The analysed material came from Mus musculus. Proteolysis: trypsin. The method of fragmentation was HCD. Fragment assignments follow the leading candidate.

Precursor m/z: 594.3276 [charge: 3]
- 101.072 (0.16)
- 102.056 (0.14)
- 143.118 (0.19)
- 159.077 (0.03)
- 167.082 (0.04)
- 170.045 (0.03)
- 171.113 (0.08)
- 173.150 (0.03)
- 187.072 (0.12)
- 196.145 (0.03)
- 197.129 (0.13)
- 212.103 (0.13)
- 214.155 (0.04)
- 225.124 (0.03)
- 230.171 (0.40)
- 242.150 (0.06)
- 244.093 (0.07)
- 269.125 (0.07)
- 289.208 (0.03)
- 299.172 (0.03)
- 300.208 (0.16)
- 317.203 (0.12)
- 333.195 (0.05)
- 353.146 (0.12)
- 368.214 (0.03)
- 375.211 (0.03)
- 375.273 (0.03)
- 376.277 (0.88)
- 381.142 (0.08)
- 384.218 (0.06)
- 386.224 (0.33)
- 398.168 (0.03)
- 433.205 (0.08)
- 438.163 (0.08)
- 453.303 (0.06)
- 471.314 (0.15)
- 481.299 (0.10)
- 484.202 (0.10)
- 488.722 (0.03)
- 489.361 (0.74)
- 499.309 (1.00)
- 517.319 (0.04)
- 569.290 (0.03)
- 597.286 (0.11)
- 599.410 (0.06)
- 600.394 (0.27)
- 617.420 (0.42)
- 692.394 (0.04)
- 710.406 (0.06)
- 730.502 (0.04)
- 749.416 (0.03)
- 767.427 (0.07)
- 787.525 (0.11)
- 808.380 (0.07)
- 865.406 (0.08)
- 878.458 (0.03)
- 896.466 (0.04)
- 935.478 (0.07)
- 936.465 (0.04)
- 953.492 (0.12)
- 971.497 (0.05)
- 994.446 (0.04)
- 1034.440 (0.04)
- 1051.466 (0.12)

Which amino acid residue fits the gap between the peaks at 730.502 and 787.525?
The gap comes to 57.023. The residue that fits is glycine (G), residue mass 57.021.

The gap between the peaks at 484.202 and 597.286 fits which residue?
Gap 113.084: leucine or isoleucine (L/I), residue mass 113.084.

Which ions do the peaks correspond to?
y(1)+ +K[+229.1629]: 376.28
y(2)+ +L: 489.36
y(3)+ +Q: 617.42
y(4)+ +L: 730.50
y(5)+ +G: 787.53
b(1)+ +[+229.1629]-S: 317.20
b(2)+ +S[+79.9663]: 484.20
b(3)+ +L: 597.29
b(5)+ +PN: 808.38
b(6)+ +G: 865.41
b(7)+ +E: 994.45
b(8)+ +G: 1051.47
y(3)-H2O+: 599.41
y(3)-NH3+: 600.39
b(2)-H3PO4+: 386.22
b(3)-H3PO4+: 499.31
b(5)-H3PO4+: 710.41
b(6)-H3PO4+: 767.43
b(7)-H3PO4+: 896.47
b(8)-H3PO4+: 953.49
b(8)-NH3+: 1034.44
a(1)+: 289.21
a(3)+: 569.29
internal-GL-CO: 143.12
internal-GE-CO: 159.08
internal-GL: 171.11
internal-GE: 187.07
internal-PN: 212.10
internal-LQ-CO: 214.16
internal-LQ: 242.15
internal-GEG: 244.09
internal-PNG: 269.13
internal-GLQ: 299.17
internal-PNGE: 398.17
immonium Q: 101.07
immonium E: 102.06
tag ion: 230.17

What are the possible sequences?
[+229.1629]-SS[+79.9663]LPNGEGLQLK[+229.1629] [0.98]